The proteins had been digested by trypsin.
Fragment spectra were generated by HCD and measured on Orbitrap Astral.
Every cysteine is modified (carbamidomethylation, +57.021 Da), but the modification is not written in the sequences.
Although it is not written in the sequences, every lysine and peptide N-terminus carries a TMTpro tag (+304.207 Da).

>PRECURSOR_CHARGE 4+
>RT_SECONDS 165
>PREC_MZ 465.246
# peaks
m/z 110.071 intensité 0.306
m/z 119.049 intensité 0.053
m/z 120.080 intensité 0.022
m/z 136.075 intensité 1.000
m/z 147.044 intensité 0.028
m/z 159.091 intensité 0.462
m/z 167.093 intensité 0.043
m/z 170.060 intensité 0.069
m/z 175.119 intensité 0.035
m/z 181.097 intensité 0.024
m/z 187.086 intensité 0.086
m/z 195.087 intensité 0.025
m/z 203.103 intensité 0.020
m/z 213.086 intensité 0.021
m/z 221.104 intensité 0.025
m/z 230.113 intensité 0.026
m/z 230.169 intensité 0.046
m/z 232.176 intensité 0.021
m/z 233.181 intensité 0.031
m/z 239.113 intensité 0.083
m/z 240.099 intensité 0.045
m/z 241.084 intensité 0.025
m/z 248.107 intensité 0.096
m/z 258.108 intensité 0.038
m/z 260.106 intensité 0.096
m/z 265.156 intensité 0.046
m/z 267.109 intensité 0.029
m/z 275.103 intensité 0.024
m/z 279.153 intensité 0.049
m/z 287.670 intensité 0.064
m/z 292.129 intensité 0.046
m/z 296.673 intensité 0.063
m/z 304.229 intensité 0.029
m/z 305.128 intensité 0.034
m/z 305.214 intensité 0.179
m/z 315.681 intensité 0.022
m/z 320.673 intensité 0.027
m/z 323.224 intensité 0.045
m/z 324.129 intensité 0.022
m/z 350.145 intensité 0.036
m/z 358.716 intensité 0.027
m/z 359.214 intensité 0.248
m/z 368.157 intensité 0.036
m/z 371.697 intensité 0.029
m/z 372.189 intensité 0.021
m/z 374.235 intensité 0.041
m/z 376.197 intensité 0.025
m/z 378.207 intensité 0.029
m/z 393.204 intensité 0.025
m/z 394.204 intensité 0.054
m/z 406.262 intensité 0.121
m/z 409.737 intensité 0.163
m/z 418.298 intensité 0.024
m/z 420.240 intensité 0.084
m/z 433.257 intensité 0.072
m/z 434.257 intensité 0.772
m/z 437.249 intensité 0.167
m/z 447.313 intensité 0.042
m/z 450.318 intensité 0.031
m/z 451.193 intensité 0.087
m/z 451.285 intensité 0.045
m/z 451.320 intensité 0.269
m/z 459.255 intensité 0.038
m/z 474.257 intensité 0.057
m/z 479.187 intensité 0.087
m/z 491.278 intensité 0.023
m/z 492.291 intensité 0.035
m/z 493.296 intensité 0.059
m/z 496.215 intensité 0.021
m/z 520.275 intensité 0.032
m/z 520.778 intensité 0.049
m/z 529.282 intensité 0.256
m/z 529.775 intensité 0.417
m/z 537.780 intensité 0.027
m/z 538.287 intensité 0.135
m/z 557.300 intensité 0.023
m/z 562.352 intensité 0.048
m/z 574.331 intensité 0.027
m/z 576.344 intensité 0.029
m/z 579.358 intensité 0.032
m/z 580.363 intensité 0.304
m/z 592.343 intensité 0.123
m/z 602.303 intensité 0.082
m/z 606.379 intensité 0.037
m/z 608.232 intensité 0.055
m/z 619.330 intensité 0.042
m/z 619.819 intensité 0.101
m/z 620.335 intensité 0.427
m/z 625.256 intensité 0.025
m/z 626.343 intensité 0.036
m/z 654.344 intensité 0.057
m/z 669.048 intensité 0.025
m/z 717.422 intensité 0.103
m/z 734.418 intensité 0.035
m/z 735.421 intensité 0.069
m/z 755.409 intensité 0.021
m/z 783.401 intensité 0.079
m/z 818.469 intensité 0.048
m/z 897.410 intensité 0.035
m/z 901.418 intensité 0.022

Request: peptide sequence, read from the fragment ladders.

The uncharged mass of the precursor at m/z 465.246 (4+) is 1856.955 Da.

y ions in order from the C-terminus, measured from water plus a proton (19.018):
y1 451.320: +432.302 = K(+304.21)
y2 580.363: +129.043 = E
y3 717.422: +137.059 = H
y4 818.469: +101.047 = T
MH+ exceeds the last y ion by 1039.49, corresponding to an unassigned stretch

b series read N-terminus first; origin at a proton (1.007):
b1 434.257: +433.250 = E with the terminal +304.21
b2 620.335: +186.078 = W
b3 783.401: +163.066 = Y

Given the precursor mass, the b ion at 783.401 and the y ion at 818.469 break bonds that are 257.10 apart: a gap that may be A + W, or C(+57.02) + P, or E + Q (this step gives no order)

Together the steps give EWY<gap 257.10>THEK, with each open stretch written as its mass.

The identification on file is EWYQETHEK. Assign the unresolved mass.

QE weighs 257.101, for the gap of 257.10.
Whole peptide: calculated 1856.955 Da, measured 1856.955.

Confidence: firm, 99%
Identified fragments: 110.071 is H immonium; 136.075 is Y immonium; 159.091 is W immonium; 221.104 is internal-TH-H2O; 230.113 is internal-QE-CO; 239.113 is internal-TH; 240.099 is internal-QE-H2O; 258.108 is internal-QE; 267.109 is internal-HE; 292.129 is internal-YQ; 305.214 is whole tag; 350.145 is internal-ETH-H2O; 359.214 is y3^2; 368.157 is internal-ETH; 406.262 is a1; 409.737 is y4^2; 434.257 is b1; 451.320 is y1; 474.257 is y5^2; 496.215 is internal-QETH; 529.282 is y6-H2O^2; 529.775 is y6-NH3^2; 538.287 is y6^2; 562.352 is y2-H2O; 580.363 is y2; 592.343 is a2; 619.819 is y7^2; 620.335 is b2; 717.422 is y3; 755.409 is a3; 783.401 is b3; 818.469 is y4